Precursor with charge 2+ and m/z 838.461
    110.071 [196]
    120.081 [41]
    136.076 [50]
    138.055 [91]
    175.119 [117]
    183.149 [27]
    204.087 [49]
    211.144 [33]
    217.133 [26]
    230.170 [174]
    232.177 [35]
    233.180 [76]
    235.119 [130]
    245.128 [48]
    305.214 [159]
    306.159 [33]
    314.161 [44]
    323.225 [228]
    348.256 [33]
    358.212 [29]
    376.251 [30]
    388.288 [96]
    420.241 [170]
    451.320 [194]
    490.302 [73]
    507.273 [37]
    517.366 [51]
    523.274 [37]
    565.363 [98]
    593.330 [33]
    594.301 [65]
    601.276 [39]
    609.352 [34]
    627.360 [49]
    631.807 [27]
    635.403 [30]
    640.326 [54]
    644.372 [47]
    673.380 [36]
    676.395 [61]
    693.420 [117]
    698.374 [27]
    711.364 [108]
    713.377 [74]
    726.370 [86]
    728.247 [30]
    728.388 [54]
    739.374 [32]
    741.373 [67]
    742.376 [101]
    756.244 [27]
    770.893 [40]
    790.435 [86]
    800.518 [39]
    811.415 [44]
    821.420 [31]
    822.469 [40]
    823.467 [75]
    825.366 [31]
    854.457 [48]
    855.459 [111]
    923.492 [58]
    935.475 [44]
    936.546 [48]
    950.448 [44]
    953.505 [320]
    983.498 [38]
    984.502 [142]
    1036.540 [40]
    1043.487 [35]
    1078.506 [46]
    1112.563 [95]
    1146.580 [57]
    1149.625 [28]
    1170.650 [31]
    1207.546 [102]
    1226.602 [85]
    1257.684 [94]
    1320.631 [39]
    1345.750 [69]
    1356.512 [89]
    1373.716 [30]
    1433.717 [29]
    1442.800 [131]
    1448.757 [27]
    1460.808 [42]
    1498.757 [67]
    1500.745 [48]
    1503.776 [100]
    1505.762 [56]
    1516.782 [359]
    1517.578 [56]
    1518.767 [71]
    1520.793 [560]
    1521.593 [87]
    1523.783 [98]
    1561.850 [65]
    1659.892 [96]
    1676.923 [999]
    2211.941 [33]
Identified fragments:
451.320  y1
565.363  y2
693.420  y3
822.469  y4
420.241  b1
507.273  b2
594.301  b3
741.373  b4
854.457  b5
983.498  b6
676.395  y3-NH3
713.377  a4
120.081  imm. F
305.214  tag ion
Best match: (tmtpro)-N(deam)SSFLEQNK(tmtpro), fairly confident, 90%
PTMs: a TMTpro tag on the N-terminus, deamidation on N1 and a TMTpro tag on K9 | Intensity explained: 14% | Cleavages seen: 8 of 8 | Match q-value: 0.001 | Source protein: Microtubule-associated protein (Map4, A0A8I5ZRQ1) | Residues whose order the peaks leave open: none

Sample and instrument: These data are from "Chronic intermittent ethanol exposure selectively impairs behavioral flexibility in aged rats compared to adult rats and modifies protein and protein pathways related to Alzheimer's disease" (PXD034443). The sample material stems from Rattus norvegicus. Experimental condition: material: hippocampus; time: young adult (8 weeks old at start); tmt mix: ethanol gavage and water gavage rats; fraction: 23. Protein digestion was performed with trypsin. Which instrument? Q Exactive HF.